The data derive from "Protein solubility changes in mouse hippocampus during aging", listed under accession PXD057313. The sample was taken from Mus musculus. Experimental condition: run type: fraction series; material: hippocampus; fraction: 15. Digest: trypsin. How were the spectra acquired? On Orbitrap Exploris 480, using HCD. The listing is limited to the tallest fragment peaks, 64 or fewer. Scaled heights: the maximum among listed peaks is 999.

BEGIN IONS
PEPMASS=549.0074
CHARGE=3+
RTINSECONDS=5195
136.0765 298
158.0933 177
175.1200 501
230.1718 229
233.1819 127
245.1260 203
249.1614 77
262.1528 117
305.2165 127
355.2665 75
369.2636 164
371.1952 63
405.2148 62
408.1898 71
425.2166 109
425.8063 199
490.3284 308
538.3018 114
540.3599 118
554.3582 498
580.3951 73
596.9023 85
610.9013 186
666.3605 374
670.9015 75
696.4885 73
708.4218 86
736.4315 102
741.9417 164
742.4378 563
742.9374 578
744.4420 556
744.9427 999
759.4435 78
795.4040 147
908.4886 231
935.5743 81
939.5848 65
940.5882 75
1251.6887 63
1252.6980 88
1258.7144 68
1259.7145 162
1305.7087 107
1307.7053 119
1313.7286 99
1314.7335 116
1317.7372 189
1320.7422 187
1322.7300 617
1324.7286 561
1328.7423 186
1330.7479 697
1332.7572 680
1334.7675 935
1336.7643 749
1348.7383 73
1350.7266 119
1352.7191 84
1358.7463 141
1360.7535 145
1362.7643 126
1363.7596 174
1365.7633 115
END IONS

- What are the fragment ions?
  175.1200 = y1 +R, 262.1528 = y2 +S, 425.2166 = y3 +Y, 538.3018 = y4 +L, 666.3605 = y5 +Q, 795.4040 = y6 +E, 908.4886 = y7 +L, 369.2636 = b1²⁺ +[+304.2071]-K[+304.2071], 425.8063 = b2²⁺ +L, 490.3284 = b3²⁺ +E, 554.3582 = b4²⁺ +Q, 610.9013 = b5²⁺ +L, 158.0933 = y1-NH3, 245.1260 = y2-NH3, 408.1898 = y3-NH3, 371.1952 = int(LEQ), 405.2148 = int(QLY), 136.0765 = Imm-Y, 305.2165 = intact tag

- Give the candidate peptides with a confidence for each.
  [+304.2071]-K[+304.2071]LEQLYSR
P(correct): 0.99
Other contenders: none in contention

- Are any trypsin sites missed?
  Cleavage did not occur after K1; the total is 1.

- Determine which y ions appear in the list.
  y1, y2, y3, y4, y5, y6 and y7.